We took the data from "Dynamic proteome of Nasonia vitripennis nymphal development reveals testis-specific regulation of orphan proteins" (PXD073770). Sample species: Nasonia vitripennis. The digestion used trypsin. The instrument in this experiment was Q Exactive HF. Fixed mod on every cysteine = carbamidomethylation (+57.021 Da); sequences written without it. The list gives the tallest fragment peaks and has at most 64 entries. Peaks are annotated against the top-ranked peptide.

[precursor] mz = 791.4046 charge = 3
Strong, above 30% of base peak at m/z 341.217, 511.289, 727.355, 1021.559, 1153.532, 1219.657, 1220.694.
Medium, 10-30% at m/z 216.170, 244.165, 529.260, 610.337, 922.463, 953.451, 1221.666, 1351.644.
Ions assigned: 244.165 is y(2)+ | 341.217 is y(3)+ | 1021.559 is y(9)+ | 511.289 is y(9)++ | 1219.657 is y(11)+ | 610.337 is y(11)++ | 922.463 is y(17)++ | 529.260 is b(5)+ | 727.355 is b(7)+ | 953.451 is b(9)+ | 1153.532 is b(11)+ | 1351.644 is b(13)+
Suggested sequence: KEEAAPTPEAEPTPEKQPTPPK - 0.90
Mods: none
Formula: C104H166N26O37
Calculated monoisotopic mass: 2371.1907 Da
Share of listed intensity explained: 88%
Cleavages seen: 7 of 21
Source protein: EF-hand domain-containing protein (100115182, K7IPE2)
Location: 18-39
Species: Nasonia vitripennis
Observed mass: 2371.192 Da